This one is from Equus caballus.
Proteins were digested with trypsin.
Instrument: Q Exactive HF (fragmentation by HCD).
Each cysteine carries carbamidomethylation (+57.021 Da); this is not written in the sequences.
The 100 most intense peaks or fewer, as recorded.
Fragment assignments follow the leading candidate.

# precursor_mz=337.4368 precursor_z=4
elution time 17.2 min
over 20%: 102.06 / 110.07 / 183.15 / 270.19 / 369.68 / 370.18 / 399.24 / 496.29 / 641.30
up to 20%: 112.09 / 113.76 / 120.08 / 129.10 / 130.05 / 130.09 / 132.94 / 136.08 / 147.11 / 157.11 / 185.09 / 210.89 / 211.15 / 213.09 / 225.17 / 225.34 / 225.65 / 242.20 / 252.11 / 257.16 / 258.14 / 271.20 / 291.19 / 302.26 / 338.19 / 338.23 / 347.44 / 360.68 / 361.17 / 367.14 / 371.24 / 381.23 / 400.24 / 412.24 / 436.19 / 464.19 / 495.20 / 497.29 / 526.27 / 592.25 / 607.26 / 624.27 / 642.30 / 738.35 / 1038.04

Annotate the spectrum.
147.11: y(1), 412.24: y(3), 526.27: y(4), 641.30: y(5), 738.35: y(6), 369.68: y(6)^2, 270.19: b(2), 399.24: b(3), 496.29: b(4), 129.10: y(1)-H2O, 130.09: y(1)-NH3, 257.16: y(2)-H2O, 258.14: y(2)-NH3, 624.27: y(5)-NH3, 360.68: y(6)-H2O^2, 361.17: y(6)-NH3^2, 381.23: b(3)-H2O, 242.20: a(2), 371.24: a(3), 183.15: int PI-CO, 185.09: int PD-CO, 211.15: int PI, 213.09: int PD, 252.11: int NH, 367.14: int DNH, 464.19: int PDNH, 495.20: int DNHQ, 592.25: int PDNHQ, 102.06: imm E, 110.07: imm H, 112.09: imm R-NH3, 271.20: b(2) isotope, 370.18: y(6)^2 isotope, 400.24: b(3) isotope, 497.29: b(4) isotope, 642.30: y(5) isotope

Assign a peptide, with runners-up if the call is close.
RIEPIPDNHQK, probability 99%

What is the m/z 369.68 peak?
m/z 369.68 corresponds to y(6)^2, i.e. the last 6 residues (PDNHQK), charge 2+.

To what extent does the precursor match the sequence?
The calculated m/z is 337.4348, so the error is +5.8 ppm.

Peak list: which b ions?
b2, b3 and b4.

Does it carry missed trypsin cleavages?
Count: 1. Location: after R1.